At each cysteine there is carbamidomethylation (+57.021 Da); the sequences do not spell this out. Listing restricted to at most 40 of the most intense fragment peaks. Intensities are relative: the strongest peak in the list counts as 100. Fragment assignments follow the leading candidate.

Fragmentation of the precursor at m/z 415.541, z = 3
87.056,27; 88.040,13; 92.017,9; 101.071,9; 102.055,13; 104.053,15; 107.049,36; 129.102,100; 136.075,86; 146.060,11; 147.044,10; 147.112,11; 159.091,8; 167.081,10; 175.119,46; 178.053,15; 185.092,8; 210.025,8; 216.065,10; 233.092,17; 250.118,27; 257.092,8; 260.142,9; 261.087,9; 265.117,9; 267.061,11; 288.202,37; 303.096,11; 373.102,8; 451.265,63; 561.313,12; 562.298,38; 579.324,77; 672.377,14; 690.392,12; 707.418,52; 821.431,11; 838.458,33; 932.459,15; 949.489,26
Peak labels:
175.12,y(1)
288.20,y(2)
451.27,y(3)
579.32,y(4)
707.42,y(5)
838.46,y(6)
561.31,y(4)-H2O
562.30,y(4)-NH3
690.39,y(5)-NH3
821.43,y(6)-NH3
949.49,y(7)-H2O
261.09,b(2)-NH3
87.06,a(1)
250.12,a(2)
260.14,internal MK
101.07,imm(Q)
102.06,imm(E)
104.05,imm(M)
136.08,imm(Y)
Call: NYEMKQYLR
Probability correct: 0.99
Next best: none close
Chemical formula: C55H85N15O16S
Matched intensity: 64%
From protein: Serpin B7 (SERPINB7, O75635)
Position in protein: 284-292
Taxon: Homo sapiens
Precursor neutral mass: 1243.601 Da

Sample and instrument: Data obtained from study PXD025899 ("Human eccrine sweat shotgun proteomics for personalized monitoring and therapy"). The biological source of the sample is Homo sapiens. Conditions of this sample: material: eccrine sweat; clinical group: healthy. The peptides come from proteins digested with trypsin. Spectra were acquired on Q Exactive Plus. Peaks come from MaxQuant's processed lists, in which most multiply charged fragments are given as 1+.